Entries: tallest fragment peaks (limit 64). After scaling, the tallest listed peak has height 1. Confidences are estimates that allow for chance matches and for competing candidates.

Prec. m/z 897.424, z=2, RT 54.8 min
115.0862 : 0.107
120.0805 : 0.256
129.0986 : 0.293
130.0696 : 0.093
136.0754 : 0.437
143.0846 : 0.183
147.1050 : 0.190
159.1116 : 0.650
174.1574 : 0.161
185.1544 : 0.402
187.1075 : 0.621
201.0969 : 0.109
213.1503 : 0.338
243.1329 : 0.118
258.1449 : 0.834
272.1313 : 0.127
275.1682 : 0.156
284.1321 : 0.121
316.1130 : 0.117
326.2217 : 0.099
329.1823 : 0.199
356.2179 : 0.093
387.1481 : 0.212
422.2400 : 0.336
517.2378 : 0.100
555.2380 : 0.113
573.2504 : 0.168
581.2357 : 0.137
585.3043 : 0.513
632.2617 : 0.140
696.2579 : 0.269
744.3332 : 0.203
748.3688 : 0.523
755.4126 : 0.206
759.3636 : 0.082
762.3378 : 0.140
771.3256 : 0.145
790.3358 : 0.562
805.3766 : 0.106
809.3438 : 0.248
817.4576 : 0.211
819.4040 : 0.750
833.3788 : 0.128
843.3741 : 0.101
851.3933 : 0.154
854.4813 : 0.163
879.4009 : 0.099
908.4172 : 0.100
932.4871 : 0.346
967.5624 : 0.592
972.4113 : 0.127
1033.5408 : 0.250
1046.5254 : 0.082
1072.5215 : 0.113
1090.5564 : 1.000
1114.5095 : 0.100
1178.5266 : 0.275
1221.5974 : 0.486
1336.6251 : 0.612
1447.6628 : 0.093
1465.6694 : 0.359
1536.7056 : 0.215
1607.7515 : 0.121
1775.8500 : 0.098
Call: SVAAEDMGTIAYYFQK (0.99)
Calculated mass: 1792.8342 Da
Backbone bonds with an ion: 13 of 15
Stretches of unproven order: S1-V2, Q15-K16
Peak annotations: immonium F = 120.0805, immonium Y = 136.0754, a2 = 159.1116, b2 = 187.1075, b3 = 258.1449, y2 = 275.1682, int(AED) = 316.1130, b4 = 329.1823, int(AAED) = 387.1481, y3 = 422.2400, b6-18 = 555.2380, b6 = 573.2504, y4 = 585.3043, y5 = 748.3688, y6 = 819.4040, y7 = 932.4871, y8 = 1033.5408, y9 = 1090.5564, y10 = 1221.5974, y11 = 1336.6251, y12-18 = 1447.6628, y12 = 1465.6694, y13 = 1536.7056, y14 = 1607.7515

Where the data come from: Proteolysis: trypsin.